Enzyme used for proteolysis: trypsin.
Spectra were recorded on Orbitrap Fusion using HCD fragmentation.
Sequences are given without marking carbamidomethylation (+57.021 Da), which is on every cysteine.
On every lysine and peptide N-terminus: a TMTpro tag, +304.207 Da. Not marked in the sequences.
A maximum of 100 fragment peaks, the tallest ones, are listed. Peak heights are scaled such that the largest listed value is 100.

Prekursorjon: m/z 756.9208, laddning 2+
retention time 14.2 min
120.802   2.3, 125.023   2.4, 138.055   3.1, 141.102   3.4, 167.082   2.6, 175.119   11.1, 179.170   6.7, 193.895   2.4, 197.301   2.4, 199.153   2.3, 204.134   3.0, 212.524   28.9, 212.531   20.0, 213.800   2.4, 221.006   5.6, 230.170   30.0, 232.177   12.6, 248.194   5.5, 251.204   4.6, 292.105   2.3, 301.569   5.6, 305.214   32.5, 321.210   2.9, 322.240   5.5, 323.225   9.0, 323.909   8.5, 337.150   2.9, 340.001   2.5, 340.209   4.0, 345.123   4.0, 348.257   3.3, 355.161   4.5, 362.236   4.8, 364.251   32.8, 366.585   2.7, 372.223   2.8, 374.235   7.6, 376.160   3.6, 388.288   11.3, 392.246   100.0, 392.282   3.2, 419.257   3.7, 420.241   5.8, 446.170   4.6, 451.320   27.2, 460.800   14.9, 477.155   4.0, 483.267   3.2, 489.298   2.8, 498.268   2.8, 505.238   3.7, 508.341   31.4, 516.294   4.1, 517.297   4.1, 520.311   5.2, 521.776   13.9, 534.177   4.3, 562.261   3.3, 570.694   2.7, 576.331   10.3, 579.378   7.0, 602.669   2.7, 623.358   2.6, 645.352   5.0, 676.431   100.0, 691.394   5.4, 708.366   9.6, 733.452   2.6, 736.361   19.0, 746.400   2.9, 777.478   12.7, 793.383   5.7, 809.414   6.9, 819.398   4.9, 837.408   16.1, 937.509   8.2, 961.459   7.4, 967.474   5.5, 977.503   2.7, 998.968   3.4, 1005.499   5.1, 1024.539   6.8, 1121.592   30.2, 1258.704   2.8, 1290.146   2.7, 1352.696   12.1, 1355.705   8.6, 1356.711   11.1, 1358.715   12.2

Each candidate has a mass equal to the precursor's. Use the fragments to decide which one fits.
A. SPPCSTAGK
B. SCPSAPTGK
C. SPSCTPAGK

Selected: C, SPSCTPAGK. b and y ions matched to peaks: 8 for A, 7 for B and 14 for C.

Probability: 99%
Fragment assignments:
305.214,cleaved tag
345.123,int. PSC
364.251,a_1+
392.246,b_1+
446.170,int. PSCT
451.320,y_1+
489.298,b_2+
508.341,y_2+
576.331,b_3+
579.378,y_3+
676.431,y_4+
708.366,a_4+
736.361,b_4+
777.478,y_5+
809.414,a_5+
819.398,b_5-H2O+
837.408,b_5+
937.509,y_6+
977.503,a_7+
1005.499,b_7+
1024.539,y_7+
1121.592,y_8+